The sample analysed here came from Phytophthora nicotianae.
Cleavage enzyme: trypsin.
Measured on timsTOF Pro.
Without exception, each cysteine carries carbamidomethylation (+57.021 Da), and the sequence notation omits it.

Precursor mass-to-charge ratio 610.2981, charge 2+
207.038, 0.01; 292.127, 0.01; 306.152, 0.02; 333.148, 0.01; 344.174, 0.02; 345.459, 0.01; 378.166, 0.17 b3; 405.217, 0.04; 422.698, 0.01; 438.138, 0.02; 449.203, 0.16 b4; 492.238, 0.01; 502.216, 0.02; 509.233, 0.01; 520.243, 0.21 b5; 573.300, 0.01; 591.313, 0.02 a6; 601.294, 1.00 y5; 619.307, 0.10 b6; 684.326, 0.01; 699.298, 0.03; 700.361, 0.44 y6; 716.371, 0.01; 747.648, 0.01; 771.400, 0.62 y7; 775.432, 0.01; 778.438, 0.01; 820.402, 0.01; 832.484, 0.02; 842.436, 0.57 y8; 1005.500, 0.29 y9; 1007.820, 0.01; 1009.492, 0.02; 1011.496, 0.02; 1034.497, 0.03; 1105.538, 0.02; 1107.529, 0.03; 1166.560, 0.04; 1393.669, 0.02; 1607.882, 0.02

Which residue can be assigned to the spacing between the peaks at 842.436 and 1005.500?
The spacing comes out at 163.064. That corresponds to tyrosine (Y), residue mass 163.063.

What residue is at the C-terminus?
Arginine, R.

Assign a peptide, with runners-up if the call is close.
DVYAAVPAEER, probability 99%